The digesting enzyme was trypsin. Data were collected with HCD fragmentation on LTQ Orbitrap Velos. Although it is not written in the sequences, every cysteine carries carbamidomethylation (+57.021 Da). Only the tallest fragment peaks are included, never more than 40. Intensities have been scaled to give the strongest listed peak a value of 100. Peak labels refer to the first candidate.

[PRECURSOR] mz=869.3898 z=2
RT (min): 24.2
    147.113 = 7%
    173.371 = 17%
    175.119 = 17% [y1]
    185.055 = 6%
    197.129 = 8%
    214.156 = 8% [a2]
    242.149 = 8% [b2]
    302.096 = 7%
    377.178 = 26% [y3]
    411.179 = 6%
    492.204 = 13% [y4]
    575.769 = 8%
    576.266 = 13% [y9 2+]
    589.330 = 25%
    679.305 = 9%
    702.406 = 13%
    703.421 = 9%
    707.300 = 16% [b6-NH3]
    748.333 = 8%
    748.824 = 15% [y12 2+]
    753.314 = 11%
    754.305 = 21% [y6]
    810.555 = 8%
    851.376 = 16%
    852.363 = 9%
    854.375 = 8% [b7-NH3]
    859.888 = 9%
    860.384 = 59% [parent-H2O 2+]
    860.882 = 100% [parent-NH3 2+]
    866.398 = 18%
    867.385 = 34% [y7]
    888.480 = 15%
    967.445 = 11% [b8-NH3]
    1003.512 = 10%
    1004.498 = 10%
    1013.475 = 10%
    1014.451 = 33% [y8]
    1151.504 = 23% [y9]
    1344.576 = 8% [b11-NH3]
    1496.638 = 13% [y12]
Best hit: QLTEDHFLFN[Deamidated]DSDR - very likely, 95%
Modified residues: deamidation on N10 | Monoisotopic mass: 1736.7642 Da | Precursor error: +0.5 ppm | Intensity explained: 64% | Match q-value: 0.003 | Observed mass: 1736.765 Da | Stretches of unproven order: Q1-L2, T3-D5, F9-N10, S12-D13